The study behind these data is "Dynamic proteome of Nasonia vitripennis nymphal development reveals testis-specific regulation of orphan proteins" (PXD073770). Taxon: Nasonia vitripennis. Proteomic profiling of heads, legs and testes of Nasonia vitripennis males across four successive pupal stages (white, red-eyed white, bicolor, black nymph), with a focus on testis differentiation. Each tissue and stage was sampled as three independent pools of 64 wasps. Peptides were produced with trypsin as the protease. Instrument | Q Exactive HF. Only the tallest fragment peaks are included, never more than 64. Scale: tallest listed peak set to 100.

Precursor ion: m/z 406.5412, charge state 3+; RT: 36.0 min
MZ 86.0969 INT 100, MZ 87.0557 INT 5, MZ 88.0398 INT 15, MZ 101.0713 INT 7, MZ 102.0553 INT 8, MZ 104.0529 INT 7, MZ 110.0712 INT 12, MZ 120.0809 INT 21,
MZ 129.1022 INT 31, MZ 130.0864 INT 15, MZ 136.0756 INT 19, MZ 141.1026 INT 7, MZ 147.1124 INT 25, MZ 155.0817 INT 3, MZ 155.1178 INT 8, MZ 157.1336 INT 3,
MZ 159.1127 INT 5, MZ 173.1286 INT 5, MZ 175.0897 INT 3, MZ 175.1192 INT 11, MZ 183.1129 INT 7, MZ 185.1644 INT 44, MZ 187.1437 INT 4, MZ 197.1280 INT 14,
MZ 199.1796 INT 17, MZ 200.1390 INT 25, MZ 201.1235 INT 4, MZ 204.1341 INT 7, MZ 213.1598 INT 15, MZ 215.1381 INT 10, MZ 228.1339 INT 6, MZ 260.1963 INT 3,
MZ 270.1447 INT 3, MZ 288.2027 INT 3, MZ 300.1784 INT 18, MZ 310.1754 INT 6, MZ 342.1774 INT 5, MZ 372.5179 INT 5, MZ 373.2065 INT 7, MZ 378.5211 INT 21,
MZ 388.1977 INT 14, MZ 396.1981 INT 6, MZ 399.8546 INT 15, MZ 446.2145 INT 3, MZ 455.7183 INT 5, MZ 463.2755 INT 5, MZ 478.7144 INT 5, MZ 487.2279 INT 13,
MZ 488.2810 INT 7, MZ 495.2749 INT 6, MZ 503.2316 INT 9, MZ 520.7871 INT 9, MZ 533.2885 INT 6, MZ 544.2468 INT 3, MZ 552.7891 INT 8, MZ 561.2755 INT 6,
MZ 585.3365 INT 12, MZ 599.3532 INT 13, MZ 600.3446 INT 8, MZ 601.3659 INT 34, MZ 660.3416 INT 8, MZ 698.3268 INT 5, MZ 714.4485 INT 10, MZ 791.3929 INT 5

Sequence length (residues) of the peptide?
A total of 10 residues.

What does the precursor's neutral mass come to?
(m/z − 1.00728) × 3 = 1216.602 Da.

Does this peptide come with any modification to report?
None to report.

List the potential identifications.
NLQAMVNHYK (almost certain)

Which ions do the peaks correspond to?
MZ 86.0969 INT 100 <L/I immonium>, MZ 87.0557 INT 5 <a1+>, MZ 88.0398 INT 15 <none>, MZ 101.0713 INT 7 <Q immonium>, MZ 102.0553 INT 8 <none>, MZ 104.0529 INT 7 <M immonium>, MZ 110.0712 INT 12 <H immonium>, MZ 120.0809 INT 21 <none>,
MZ 129.1022 INT 31 <y1-H2O+>, MZ 130.0864 INT 15 <y1-NH3+>, MZ 136.0756 INT 19 <Y immonium>, MZ 141.1026 INT 7 <none>, MZ 147.1124 INT 25 <y1+>, MZ 155.0817 INT 3 <none>, MZ 155.1178 INT 8 <none>, MZ 157.1336 INT 3 <none>,
MZ 159.1127 INT 5 <none>, MZ 173.1286 INT 5 <none>, MZ 175.0897 INT 3 <none>, MZ 175.1192 INT 11 <none>, MZ 183.1129 INT 7 <none>, MZ 185.1644 INT 44 <none>, MZ 187.1437 INT 4 <none>, MZ 197.1280 INT 14 <none>,
MZ 199.1796 INT 17 <none>, MZ 200.1390 INT 25 <a2+>, MZ 201.1235 INT 4 <none>, MZ 204.1341 INT 7 <none>, MZ 213.1598 INT 15 <none>, MZ 215.1381 INT 10 <none>, MZ 228.1339 INT 6 <b2+>, MZ 260.1963 INT 3 <none>,
MZ 270.1447 INT 3 <none>, MZ 288.2027 INT 3 <none>, MZ 300.1784 INT 18 <none>, MZ 310.1754 INT 6 <y2+>, MZ 342.1774 INT 5 <none>, MZ 372.5179 INT 5 <none>, MZ 373.2065 INT 7 <none>, MZ 378.5211 INT 21 <none>,
MZ 388.1977 INT 14 <none>, MZ 396.1981 INT 6 <y6++>, MZ 399.8546 INT 15 <none>, MZ 446.2145 INT 3 <b8-NH3++>, MZ 455.7183 INT 5 <none>, MZ 463.2755 INT 5 <none>, MZ 478.7144 INT 5 <none>, MZ 487.2279 INT 13 <y8-NH3++>,
MZ 488.2810 INT 7 <none>, MZ 495.2749 INT 6 <none>, MZ 503.2316 INT 9 <none>, MZ 520.7871 INT 9 <none>, MZ 533.2885 INT 6 <none>, MZ 544.2468 INT 3 <y4-NH3+>, MZ 552.7891 INT 8 <none>, MZ 561.2755 INT 6 <y4+>,
MZ 585.3365 INT 12 <none>, MZ 599.3532 INT 13 <none>, MZ 600.3446 INT 8 <none>, MZ 601.3659 INT 34 <none>, MZ 660.3416 INT 8 <y5+>, MZ 698.3268 INT 5 <none>, MZ 714.4485 INT 10 <none>, MZ 791.3929 INT 5 <y6+>

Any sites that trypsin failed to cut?
No site was missed.

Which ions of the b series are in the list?
b2.

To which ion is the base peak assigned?
m/z 86.0969: L/I immonium, the immonium ion of leucine or isoleucine.